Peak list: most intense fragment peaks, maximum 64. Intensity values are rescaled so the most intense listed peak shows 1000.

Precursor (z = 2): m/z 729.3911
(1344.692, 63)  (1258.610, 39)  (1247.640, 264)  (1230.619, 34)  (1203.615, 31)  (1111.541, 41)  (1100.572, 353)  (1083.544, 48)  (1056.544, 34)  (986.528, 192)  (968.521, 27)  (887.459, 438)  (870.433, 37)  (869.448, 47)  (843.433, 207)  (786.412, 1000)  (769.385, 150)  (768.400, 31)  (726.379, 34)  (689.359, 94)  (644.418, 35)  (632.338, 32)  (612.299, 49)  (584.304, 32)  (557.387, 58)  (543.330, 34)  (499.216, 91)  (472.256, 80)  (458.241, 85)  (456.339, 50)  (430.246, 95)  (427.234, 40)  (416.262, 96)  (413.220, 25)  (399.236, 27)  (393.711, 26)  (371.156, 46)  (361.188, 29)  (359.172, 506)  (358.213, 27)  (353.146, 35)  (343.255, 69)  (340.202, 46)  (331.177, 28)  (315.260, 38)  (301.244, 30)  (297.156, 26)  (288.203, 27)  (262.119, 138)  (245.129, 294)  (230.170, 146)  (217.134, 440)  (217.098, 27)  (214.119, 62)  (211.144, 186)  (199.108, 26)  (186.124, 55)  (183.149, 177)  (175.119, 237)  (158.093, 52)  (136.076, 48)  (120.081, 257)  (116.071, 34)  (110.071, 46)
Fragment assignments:
* 120.081 = imm. F
* 158.093 = y1-NH3
* 175.119 = y1
* 183.149 = a2
* 186.124 = internal NV-CO
* 199.108 = internal TP
* 211.144 = b2
* 214.119 = internal NV
* 217.134 = internal PF-CO
* 245.129 = internal PF
* 262.119 = internal FN
* 288.203 = y2
* 340.202 = b3-H2O
* 358.213 = b3
* 359.172 = internal PFN
* 361.188 = internal FNV
* 371.156 = internal PGSE
* 393.711 = y7^2
* 399.236 = y3-NH3
* 416.262 = y3
* 458.241 = internal PFNV
* 472.256 = b4
* 499.216 = internal PGSEQ
* 612.299 = internal PGSEQI
* 632.338 = y5
* 689.359 = y6
* 768.400 = y7-H2O
* 769.385 = y7-NH3
* 786.412 = y7
* 869.448 = y8-H2O
* 870.433 = y8-NH3
* 887.459 = y8
* 968.521 = y9-H2O
* 986.528 = y9
* 1083.544 = y10-NH3
* 1100.572 = y10
* 1230.619 = y11-NH3
* 1247.640 = y11
* 1344.692 = y12
Best hit: IPFNVTPGSEQIR
ID confidence: 0.99
Other candidates: none found
Molecular formula: C65H104N18O20; Precursor mass error: +0.2 ppm; Explained intensity: 82%; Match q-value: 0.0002; Measured neutral mass: 1456.768 Da; Residues whose order the peaks leave open: S9-E10

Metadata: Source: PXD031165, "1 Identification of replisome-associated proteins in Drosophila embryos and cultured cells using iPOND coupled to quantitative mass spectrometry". This sample is of Drosophila melanogaster origin. Sample details: extract: iPOND streptavidin pull-down of EdU-labelled nascent chromatin; multiplexed conditions: EdU pulse and thymidine chase replicates. Digested with trypsin. Fragmentation was carried out by HCD.